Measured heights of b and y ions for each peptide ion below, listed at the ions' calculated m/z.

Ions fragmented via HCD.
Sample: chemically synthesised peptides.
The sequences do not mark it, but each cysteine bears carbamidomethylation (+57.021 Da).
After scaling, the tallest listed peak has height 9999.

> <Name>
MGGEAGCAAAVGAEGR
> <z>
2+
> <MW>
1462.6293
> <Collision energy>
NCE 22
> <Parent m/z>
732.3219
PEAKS
175.119|215 <y1>
232.140|1343 <y2>
246.091|726 <b3>
361.183|1384 <y3>
375.133|2700 <b4>
432.220|1182 <y4>
446.170|2394 <b5>
489.242|9999 <y5>
503.192|1078 <b6>
588.310|4780 <y6>
609.780|262 <y13++>
638.291|2285 <y14++>
659.347|5781 <y7>
663.223|1803 <b7>
666.802|1961 <y15++>
730.384|5380 <y8>
734.260|2189 <b8>
801.421|5000 <y9>
805.297|2668 <b9>
876.334|2612 <b10>
961.452|3183 <y10>
975.402|5541 <b11>
1018.473|9296 <y11>
1032.424|653 <b12>
1089.511|5331 <y12>
1103.461|868 <b13>
1218.553|243 <y13>
1232.503|637 <b14>
1332.596|290 <y15>

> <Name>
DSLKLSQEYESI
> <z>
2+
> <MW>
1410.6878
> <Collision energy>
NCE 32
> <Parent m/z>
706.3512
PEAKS
132.102|4687 <y1>
203.066|901 <b2>
219.134|9999 <y2>
316.150|574 <b3>
348.177|607 <y3>
386.714|130 <b7++>
444.245|731 <b4>
451.235|826 <b8++>
511.240|225 <y4>
557.329|1936 <b5>
597.288|165 <b10++>
644.361|1047 <b6>
772.420|1438 <b7>
901.463|4128 <b8>
1064.526|947 <b9>
1096.552|256 <y9>
1193.568|716 <b10>
1280.600|154 <b11>

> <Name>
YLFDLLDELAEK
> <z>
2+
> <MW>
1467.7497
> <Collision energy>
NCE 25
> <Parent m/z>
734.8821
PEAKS
147.113|754 <y1>
276.155|611 <y2>
277.155|6699 <b2>
347.193|759 <y3>
424.223|879 <b3>
460.277|444 <y4>
539.250|2124 <b4>
589.319|964 <y5>
596.808|2269 <y10++>
652.334|1031 <b5>
653.350|1000 <y11++>
704.346|6425 <y6>
765.418|1276 <b6>
817.430|5468 <y7>
930.514|2927 <y8>
1009.488|409 <b8>
1045.541|4189 <y9>
1192.610|9999 <y10>
1193.609|5971 <b10>
1305.694|628 <y11>

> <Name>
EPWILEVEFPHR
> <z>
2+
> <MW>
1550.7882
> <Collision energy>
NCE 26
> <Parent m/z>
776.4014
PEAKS
175.119|741 <y1>
227.103|399 <b2>
312.178|264 <y2>
409.231|3862 <y3>
413.182|1169 <b3>
513.772|446 <y8++>
526.266|1178 <b4>
556.299|3095 <y4>
570.314|554 <y9++>
639.350|810 <b5>
663.354|1354 <y10++>
685.342|3628 <y5>
711.880|955 <y11++>
768.393|1078 <b6>
784.410|4306 <y6>
867.461|504 <b7>
913.453|7206 <y7>
996.504|437 <b8>
1026.537|9999 <y8>
1139.621|1888 <y9>
1143.572|101 <b9>
1325.700|693 <y10>

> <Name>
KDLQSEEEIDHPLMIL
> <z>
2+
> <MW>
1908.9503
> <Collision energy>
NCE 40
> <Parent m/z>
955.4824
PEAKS
244.129|5382 <b2>
245.186|1830 <y2>
357.213|3786 <b3>
572.304|1854 <b5>
586.363|2394 <y5>
662.804|4193 <b11++>
701.346|1655 <b6>
711.331|2939 <b12++>
767.873|1794 <b13++>
959.432|3518 <b8>
1072.516|1925 <b9>
1187.543|9999 <b10>
1324.602|1739 <b11>

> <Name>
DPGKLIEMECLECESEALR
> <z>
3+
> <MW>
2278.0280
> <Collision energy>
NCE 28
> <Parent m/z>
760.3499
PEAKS
175.119|1839 <y1>
213.087|231 <b2>
288.203|1225 <y2>
359.240|1891 <y3>
398.203|945 <b4>
432.698|1571 <y7++>
488.283|1416 <y4>
497.219|156 <y8++>
507.252|897 <b9++>
511.287|881 <b5>
553.761|690 <y9++>
575.315|4419 <y5>
587.268|1503 <b10++>
624.372|2737 <b6>
633.776|1072 <y10++>
643.810|711 <b11++>
704.357|4414 <y6>
708.331|803 <b12++>
753.414|2390 <b7>
864.388|9999 <y7>
884.455|1782 <b8>
993.431|8754 <y8>
1013.497|2407 <b9>
1082.508|1112 <y18++>
1106.515|2656 <y9>
1173.528|2127 <b10>
1266.545|1445 <y10>
1286.612|526 <b11>
1395.588|189 <y11>
1415.655|476 <b12>

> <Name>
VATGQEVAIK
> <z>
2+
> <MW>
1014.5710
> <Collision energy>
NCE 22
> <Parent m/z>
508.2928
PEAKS
147.113|2223 <y1>
171.113|7509 <b2>
260.197|518 <y2>
272.160|1692 <b3>
329.182|366 <b4>
331.234|750 <y3>
423.240|7416 <y8++>
430.302|313 <y4>
458.759|1886 <y9++>
559.345|816 <y5>
685.352|597 <b7>
687.404|1077 <y6>
744.425|3266 <y7>
845.473|9999 <y8>
869.473|640 <b9>
916.510|2008 <y9>

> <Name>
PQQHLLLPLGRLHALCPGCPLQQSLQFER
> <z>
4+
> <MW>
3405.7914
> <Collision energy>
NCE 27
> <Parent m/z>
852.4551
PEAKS
175.119|2315 <y1>
226.119|2085 <b2>
304.162|1412 <y2>
354.177|1311 <b3>
359.206|813 <b6++>
415.748|657 <b7++>
451.230|3379 <y3>
454.235|580 <y7++>
464.274|474 <b8++>
491.236|973 <b4>
518.265|998 <y8++>
525.647|678 <b14+++>
579.289|3322 <y4>
604.320|1892 <b5>
616.686|2690 <b16+++>
623.333|9999 <y10++>
627.378|540 <b11++>
668.044|2405 <b18+++>
692.373|3403 <y5>
703.348|1197 <y11++>
717.404|1745 <b6>
721.387|7499 <b19+++>
752.449|1048 <b13++>
779.405|7983 <y6>
780.385|6166 <y13++>
787.968|1822 <b14++>
791.433|1891 <b21+++>
830.488|3064 <b7>
834.119|2402 <b22+++>
844.510|4267 <b15++>
876.805|1622 <b23+++>
907.463|9023 <y7>
924.525|6533 <b16++>
1001.562|3044 <b18++>
1035.522|7729 <y8>
1081.577|5507 <b19++>
1148.606|1307 <y9>
1186.646|1959 <b21++>
1245.659|7895 <y10>
1250.675|818 <b22++>

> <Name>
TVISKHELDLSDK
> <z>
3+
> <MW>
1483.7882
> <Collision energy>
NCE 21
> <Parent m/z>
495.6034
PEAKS
147.113|203 <y1>
201.123|2098 <b2>
398.222|107 <b7++>
454.764|142 <b8++>
462.256|400 <y4>
478.738|125 <y8++>
512.277|126 <b9++>
542.785|118 <y9++>
577.283|151 <y5>
586.301|1254 <y10++>
642.843|9999 <y11++>
669.849|280 <b12++>
690.367|121 <y6>
692.378|376 <y12++>
819.409|110 <y7>
956.468|201 <y8>

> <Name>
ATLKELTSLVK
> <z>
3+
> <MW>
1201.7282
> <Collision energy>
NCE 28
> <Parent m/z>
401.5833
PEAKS
147.113|5502 <y1>
173.092|3859 <b2>
180.136|133 <y3++>
223.652|442 <y4++>
246.181|5610 <y2>
272.160|158 <b5++>
274.176|539 <y5++>
286.176|175 <b3>
359.265|2406 <y3>
379.226|179 <b7++>
414.271|970 <b4>
446.297|9999 <y4>
459.287|6542 <y8++>
515.829|3999 <y9++>
543.314|4223 <b5>
547.345|6020 <y5>
566.353|4165 <y10++>
656.398|3149 <b6>
660.429|2968 <y6>
757.445|212 <b7>
789.472|8759 <y7>
844.477|214 <b8>
917.567|2922 <y8>

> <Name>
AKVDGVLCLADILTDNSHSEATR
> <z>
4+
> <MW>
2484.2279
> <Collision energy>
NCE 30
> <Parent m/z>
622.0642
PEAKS
175.119|1117 <y1>
200.139|587 <b2>
276.167|298 <y2>
299.208|395 <b3>
342.208|979 <b7++>
347.204|564 <y3>
350.672|565 <y6++>
414.235|382 <b4>
422.223|1490 <b8++>
451.210|896 <y8++>
508.723|1950 <y9++>
514.284|438 <b10++>
559.247|8495 <y10++>
563.278|1832 <y5>
570.325|2441 <b6>
571.797|723 <b11++>
615.789|9999 <y11++>
672.331|2544 <y12++>
672.334|2544 <y18+++>
683.409|2949 <b7>
700.337|1194 <y6>
729.845|5839 <y13++>
765.363|3894 <y14++>
787.369|668 <y7>
821.905|1134 <y15++>
843.439|3359 <b8>
901.412|832 <y8>
901.921|653 <y16++>
956.523|974 <b9>
1016.439|929 <y9>
1117.487|1499 <y10>
1142.587|2080 <b11>
1230.571|474 <y11>